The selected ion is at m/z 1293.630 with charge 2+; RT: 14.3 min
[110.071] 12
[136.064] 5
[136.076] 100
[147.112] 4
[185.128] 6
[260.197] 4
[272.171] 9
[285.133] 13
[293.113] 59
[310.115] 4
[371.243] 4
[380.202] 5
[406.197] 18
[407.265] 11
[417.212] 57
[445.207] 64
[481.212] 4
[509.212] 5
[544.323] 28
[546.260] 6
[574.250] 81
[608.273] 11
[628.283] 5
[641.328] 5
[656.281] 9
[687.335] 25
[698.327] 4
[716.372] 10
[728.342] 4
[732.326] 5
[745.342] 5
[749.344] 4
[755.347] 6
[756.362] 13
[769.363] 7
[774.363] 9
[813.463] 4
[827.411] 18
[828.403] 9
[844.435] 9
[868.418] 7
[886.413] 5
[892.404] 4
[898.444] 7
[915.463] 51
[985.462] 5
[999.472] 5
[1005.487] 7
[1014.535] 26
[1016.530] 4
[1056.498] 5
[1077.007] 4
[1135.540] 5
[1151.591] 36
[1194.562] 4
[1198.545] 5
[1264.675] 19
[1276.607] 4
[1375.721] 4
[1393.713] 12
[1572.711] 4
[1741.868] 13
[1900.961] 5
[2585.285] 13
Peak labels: y1+ = 147.112, y2+ = 260.197, y3+ = 407.265, y4+ = 544.323, y6+ = 716.372, y7+ = 844.435, y8+ = 915.463, y9+ = 1014.535, y10+ = 1151.591, y11+ = 1264.675, y12+ = 1393.713, y15+ = 1741.868, b4+ = 445.207, b5+ = 574.250, b6+ = 687.335, b7+ = 774.363, y7-NH3+ = 827.411, y8-NH3+ = 898.444, y12-H2O+ = 1375.721, b7-H2O+ = 756.362, a4+ = 417.212, HF internal = 285.133, YE internal = 293.113, GDH internal = 310.115, LYE internal = 406.197, Imm-H = 110.071, Imm-Y = 136.076
Candidate: [-17.0265]-QGLYELSASNFELHVAQGDHFIK
Confidence: 0.99
Molecular formula: C118H172N30O36 | Monoisotopic mass: 2585.2551 Da | Intensity explained: 78% | Bond coverage: 16 of 22

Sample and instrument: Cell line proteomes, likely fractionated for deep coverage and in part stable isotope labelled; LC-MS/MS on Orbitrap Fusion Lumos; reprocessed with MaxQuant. The peptides result from digestion with trypsin. For these measurements the instrument was Orbitrap Fusion Lumos.